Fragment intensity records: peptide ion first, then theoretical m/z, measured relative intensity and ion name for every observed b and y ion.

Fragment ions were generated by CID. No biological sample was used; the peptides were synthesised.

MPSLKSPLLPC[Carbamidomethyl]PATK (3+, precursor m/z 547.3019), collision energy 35
229.1005/3 b2
337.1705/71 y6^2+
393.7126/11 y7^2+
416.2504/7 y4
427.7439/7 b8^2+
429.2166/2 b4
484.2859/92 b9^2+
498.7810/2 y9^2+
532.8123/4 b10^2+
557.3116/2 b5
576.2810/3 y5
606.3445/2 y11^2+
612.8276/1 b11^2+
644.3436/1 b6
662.8865/2 y12^2+
673.3338/100 y6
706.4025/40 y13^2+
747.3964/2 b14^2+
754.9289/66 y14^2+
786.4178/5 y7
854.4804/11 b8
967.5645/25 b9

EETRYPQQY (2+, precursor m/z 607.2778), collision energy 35
182.0812/8 y1
259.0925/3 b2
310.1397/26 y2
388.6823/5 b6^2+
438.1983/4 y3
452.7116/10 b7^2+
478.2352/3 y7^2+
516.2413/100 b4
535.2511/88 y4
679.3046/42 b5
698.3144/40 y5
776.3574/4 b6
854.4155/10 y6
904.4159/28 b7
955.4632/15 y7
1032.4745/5 b8

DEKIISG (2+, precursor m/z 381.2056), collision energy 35
163.0713/59 y2
245.0768/52 b2
276.1554/8 y3
300.1736/1 b5^2+
323.6921/2 y6^2+
343.6896/44 b6^2+
373.1718/16 b3
389.2395/4 y4
486.2558/12 b4
517.3344/97 y5
599.3399/100 b5
686.3719/18 b6

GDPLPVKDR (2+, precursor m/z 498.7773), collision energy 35
175.1190/2 y1
270.1085/3 b3
307.6847/10 y5^2+
383.1925/4 b4
412.7531/100 y7^2+
614.3621/41 y5
727.4461/1 y6
822.4356/2 b8
824.4988/1 y7